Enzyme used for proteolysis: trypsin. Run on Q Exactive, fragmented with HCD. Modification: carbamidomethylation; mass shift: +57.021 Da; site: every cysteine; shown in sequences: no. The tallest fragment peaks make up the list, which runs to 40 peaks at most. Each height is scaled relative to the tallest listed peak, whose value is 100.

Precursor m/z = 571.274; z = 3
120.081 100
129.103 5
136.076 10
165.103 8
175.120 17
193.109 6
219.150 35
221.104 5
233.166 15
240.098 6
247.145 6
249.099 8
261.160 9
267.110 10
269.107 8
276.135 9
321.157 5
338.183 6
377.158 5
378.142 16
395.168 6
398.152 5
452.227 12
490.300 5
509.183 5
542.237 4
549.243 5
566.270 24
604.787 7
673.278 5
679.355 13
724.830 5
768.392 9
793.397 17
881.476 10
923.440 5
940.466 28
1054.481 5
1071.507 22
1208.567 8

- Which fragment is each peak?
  {"120.081": "imm F", "219.150": "a2", "940.466": "y7", "566.270": "y4", "1071.507": "y8", "175.120": "y1", "793.397": "y6", "679.355": "y5", "452.227": "y3", "267.110": "int EH", "136.076": "imm Y", "276.135": "int FQ", "1208.567": "y9", "269.107": "int HM", "249.099": "int EH-H2O", "604.787": "y9(2+)", "395.168": "int QEH", "247.145": "b2", "338.183": "y2", "549.243": "y4-NH3", "724.830": "y11-NH3(2+)", "398.152": "int EHM", "377.158": "int QEH-H2O", "923.440": "y7-NH3", "1054.481": "y8-NH3", "321.157": "b5(2+)", "542.237": "int FQEH"}

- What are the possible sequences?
  VFQEHMFNLNNYR
Certainty: 0.99